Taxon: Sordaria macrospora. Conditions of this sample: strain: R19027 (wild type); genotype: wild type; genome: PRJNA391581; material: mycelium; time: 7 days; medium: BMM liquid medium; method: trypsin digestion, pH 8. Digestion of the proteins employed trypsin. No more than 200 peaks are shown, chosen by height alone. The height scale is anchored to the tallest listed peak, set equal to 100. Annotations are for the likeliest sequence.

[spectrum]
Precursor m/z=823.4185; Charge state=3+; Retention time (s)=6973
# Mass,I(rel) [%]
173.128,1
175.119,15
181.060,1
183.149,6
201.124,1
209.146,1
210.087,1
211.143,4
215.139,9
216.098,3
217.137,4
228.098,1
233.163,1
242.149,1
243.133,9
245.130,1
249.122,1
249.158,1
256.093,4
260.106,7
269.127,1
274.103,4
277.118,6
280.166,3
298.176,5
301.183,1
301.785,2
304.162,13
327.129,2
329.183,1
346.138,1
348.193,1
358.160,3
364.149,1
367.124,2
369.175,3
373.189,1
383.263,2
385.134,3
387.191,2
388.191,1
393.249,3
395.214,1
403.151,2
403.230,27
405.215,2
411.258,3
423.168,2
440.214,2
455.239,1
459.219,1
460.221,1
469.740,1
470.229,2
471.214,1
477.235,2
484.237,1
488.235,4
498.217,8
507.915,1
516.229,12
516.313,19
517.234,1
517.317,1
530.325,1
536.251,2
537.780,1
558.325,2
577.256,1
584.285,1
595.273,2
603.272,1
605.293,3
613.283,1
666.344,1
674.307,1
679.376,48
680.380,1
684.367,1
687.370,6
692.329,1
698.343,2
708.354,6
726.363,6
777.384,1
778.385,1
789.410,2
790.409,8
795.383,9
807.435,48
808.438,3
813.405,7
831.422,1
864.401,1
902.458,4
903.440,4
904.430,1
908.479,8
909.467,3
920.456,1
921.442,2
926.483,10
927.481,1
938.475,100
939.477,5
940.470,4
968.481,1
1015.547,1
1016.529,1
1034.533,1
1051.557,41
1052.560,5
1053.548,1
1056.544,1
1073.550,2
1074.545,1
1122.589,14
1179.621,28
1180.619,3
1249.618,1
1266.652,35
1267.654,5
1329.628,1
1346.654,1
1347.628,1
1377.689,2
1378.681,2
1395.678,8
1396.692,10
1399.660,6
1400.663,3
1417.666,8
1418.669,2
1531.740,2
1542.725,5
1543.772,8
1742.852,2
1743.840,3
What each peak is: 175.119: y1 +R, 304.162: y2 +E, 403.230: y3 +V, 516.313: y4 +L, 679.376: y5 +Y, 807.435: y6 +Q, 938.475: y7 +M, 469.740: y7 2+, 1051.557: y8 +I, 1122.589: y9 +A, 1179.621: y10 +G, 1266.652: y11 +S, 1395.678: y12 +E, 698.343: y12 2+, 243.133: b2 +LE, 358.160: b3 +D, 516.229: b5 +GT, 613.283: b6 +P, 726.363: b7 +I, 813.405: b8 +S, 926.483: b9 +L, 1073.550: b10 +F, 1346.654: b13 +ESG, 1417.666: b14 +A, 790.409: y6-NH3, 395.214: y6-H2O 2+, 920.456: y7-H2O, 921.442: y7-NH3, 1034.533: y8-NH3, 1249.618: y11-NH3, 1377.689: y12-H2O, 1378.681: y12-NH3, 498.217: b5-H2O, 595.273: b6-H2O, 708.354: b7-H2O, 795.383: b8-H2O, 908.479: b9-H2O, 1399.660: b14-H2O, 215.139: a2, 488.235: a5, 173.128: internal-IS-CO, 183.149: internal-PI-CO, 201.124: internal-IS, 211.143: internal-PI, 216.098: internal-SGA, 217.137: internal-IM-CO, 242.149: internal-GAI, 245.130: internal-IM, 249.122: internal-FE-CO, 256.093: internal-DGT-H2O, 260.106: internal-MQ, 274.103: internal-DGT, 277.118: internal-FE, 280.166: internal-PIS-H2O, 298.176: internal-PIS, 329.183: internal-SGAI, 346.138: internal-FES-H2O, 348.193: internal-SLF, 364.149: internal-FES, 373.189: internal-IMQ, 405.215: internal-QYL, 411.258: internal-PISL, 423.168: internal-MQY, 477.235: internal-SLFE, 536.251: internal-IMQY, 558.325: internal-PISLF, 687.370: internal-PISLFE, 517.234: b5 isotope, 517.317: y4 isotope, 680.380: y5 isotope, 808.438: y6 isotope, 927.481: b9 isotope, 939.477: y7 isotope, 1052.560: y8 isotope, 1074.545: b10 isotope, 1180.619: y10 isotope, 1267.654: y11 isotope, 1396.692: y12 isotope, 1400.663: b14-H2O isotope, 1418.669: b14 isotope
Top hit: LEDGTPISLFESGAIMQYLVER [99%]
Modified residues: none | Formula: C110H174N26O36S | Monoisotopic mass: 2467.2305 Da | Intensity explained: 87% | Bond coverage: 19 of 21 | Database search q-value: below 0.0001 | Protein: Glutathione S-transferase (SMACR_04477, A0A8S9A1Q6) | Residues whose order the peaks leave open: L1-E2, G4-T5